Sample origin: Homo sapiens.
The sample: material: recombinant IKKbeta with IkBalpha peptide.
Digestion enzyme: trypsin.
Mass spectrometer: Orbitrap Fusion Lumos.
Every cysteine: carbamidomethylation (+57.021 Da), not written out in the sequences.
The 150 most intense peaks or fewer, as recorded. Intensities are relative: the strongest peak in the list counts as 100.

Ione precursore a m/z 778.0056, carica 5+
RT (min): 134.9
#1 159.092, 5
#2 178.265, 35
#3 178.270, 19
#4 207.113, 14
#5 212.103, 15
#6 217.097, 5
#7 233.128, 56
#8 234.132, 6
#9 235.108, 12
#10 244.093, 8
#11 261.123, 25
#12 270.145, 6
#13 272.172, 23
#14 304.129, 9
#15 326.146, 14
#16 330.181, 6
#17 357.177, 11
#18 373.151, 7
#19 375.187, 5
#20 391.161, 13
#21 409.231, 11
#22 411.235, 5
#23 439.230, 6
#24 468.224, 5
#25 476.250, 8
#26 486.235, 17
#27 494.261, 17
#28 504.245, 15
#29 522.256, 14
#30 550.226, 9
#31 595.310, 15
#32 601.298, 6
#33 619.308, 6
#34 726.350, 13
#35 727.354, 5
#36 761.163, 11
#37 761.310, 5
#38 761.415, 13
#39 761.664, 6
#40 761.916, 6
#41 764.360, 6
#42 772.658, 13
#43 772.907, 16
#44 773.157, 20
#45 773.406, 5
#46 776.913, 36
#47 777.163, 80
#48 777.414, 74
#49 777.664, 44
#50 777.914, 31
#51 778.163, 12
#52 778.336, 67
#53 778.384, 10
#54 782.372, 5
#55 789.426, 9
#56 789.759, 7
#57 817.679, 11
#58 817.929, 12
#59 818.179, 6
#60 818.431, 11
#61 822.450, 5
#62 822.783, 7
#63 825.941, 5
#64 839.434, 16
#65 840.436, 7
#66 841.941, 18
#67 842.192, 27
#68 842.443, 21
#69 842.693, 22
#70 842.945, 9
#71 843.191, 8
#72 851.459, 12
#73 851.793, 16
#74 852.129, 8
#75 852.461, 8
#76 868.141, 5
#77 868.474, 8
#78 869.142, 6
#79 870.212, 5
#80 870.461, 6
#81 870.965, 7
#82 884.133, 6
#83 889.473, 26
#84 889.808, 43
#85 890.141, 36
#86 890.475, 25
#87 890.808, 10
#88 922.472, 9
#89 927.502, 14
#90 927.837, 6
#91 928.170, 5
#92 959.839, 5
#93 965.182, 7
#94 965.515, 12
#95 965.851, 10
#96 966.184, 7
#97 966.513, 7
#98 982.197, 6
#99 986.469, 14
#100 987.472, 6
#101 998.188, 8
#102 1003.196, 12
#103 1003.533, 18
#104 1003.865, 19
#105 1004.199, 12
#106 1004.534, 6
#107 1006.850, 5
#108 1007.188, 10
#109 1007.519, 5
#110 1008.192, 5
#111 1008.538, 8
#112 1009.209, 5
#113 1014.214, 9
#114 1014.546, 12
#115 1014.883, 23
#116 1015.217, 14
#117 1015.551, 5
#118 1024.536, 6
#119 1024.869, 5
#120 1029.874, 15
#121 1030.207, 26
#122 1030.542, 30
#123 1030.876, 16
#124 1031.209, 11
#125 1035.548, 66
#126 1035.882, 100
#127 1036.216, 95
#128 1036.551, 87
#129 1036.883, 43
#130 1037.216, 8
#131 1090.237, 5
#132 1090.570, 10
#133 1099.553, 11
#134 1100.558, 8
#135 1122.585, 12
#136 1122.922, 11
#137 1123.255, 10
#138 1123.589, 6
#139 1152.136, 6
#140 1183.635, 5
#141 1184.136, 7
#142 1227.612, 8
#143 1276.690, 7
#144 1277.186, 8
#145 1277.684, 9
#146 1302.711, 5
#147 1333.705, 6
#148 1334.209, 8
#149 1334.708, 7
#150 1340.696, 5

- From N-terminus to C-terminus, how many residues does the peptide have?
  Its length is 32 residues.

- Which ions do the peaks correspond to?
  imm W (159.092); a2 (207.113); b2-H2O (217.097); b2 (235.108); y2 (272.172); b3-H2O (304.129); int. PNN (326.146); int. SSSL (375.187); b4-H2O (391.161); y3 (409.231); int. PNNL (439.230); a5 (494.261); b5-H2O (504.245); b5 (522.256); y4 (595.310); b6-H2O (601.298); b6 (619.308); y5 (726.350); y5 iso1 (727.354); b7-H2O (764.360); b7 (782.372); y18+++ (789.426); y18+++ iso1 (789.759); y19+++ (822.450); y19+++ iso1 (822.783); y6 (839.434); y6 iso1 (840.436); y20+++ (851.459); y20+++ iso1 (851.793); y20+++ iso2 (852.129); y20+++ iso3 (852.461); y21+++ (889.473); y21+++ iso1 (889.808); y21+++ iso2 (890.141); y21+++ iso3 (890.475); y7-CH4SO (922.472); y23+++ (965.182); y23+++ iso1 (965.515); y23+++ iso2 (965.851); y23+++ iso3 (966.184); y7 (986.469); y7 iso1 (987.472); y24+++ (1003.196); y24+++ iso1 (1003.533); y24+++ iso2 (1003.865); y24+++ iso3 (1004.199); y25+++ (1035.548); y25+++ iso1 (1035.882); y25+++ iso2 (1036.216); y25+++ iso3 (1036.551); y8 (1099.553); y8 iso1 (1100.558); y18++ (1183.635); y18++ iso1 (1184.136); y9 (1227.612); y20++ (1276.690); y20++ iso1 (1277.186); y20++ iso2 (1277.684); y21++ (1333.705); y21++ iso1 (1334.209); y21++ iso2 (1334.708); y10 (1340.696)

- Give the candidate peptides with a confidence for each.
  FSSSLPYPNNLNSVLAERLEKWLQLM(ox)LMWHPR
Reliability: very high
Competing matches: nothing close

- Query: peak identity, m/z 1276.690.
  Peak at m/z 1276.690, assigned y20++: the last 20 residues (SVLAERLEKWLQLMLMWHPR), charge 2+.

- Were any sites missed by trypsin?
  2 missed: after R18 and K21.

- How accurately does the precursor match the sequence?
  The deviation from the calculated m/z of 778.0044 is +1.5 ppm.

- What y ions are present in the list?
  y2, y3, y4, y5, y6, y7, y8, y9, y10, y18, y19, y20, y21, y23, y24 and y25.